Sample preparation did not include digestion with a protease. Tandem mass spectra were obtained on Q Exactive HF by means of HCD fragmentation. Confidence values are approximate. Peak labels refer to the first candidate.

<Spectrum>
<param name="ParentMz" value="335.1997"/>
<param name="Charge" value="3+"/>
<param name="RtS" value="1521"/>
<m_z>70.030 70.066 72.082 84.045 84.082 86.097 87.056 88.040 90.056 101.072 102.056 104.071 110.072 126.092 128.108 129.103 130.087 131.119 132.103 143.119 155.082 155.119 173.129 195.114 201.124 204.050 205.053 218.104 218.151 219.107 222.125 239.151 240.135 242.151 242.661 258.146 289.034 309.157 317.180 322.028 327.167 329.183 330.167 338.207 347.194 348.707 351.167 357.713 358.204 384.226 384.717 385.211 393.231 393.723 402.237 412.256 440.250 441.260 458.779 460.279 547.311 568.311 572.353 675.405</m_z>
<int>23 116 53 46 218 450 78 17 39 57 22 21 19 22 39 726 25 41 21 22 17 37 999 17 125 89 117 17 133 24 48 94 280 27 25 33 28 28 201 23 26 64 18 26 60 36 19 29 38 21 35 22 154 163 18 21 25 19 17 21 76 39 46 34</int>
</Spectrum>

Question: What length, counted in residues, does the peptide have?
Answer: Peptide length = 9 residues.

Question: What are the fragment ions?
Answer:
- y1, 90.056
- y2, 218.151
- y3, 347.194
- y4, 460.279
- y5, 547.311
- y6, 675.405
- y6²⁺, 338.207
- y7²⁺, 402.237
- y8²⁺, 458.779
- b2, 201.124
- b3, 329.183
- b7²⁺, 393.723
- y3-NH3, 330.167
- y7-H2O²⁺, 393.231
- b4-NH3, 440.250
- b7-H2O²⁺, 384.717
- b7-NH3²⁺, 385.211
- a2, 173.129
- internal-EK-H2O, 240.135
- internal-LQ, 242.151
- internal-EK, 258.146
- imm E-H2O, 84.045
- imm K-NH3, 84.082
- imm L/I, 86.097
- imm Q, 101.072
- imm E, 102.056

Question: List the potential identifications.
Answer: SLQKSIEKA 0.99

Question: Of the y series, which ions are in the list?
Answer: y1, y2, y3, y4, y5, y6, y7 and y8.

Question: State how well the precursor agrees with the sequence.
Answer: Computed m/z 335.1976, giving +6.3 ppm error.

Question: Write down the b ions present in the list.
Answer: b2, b3 and b7.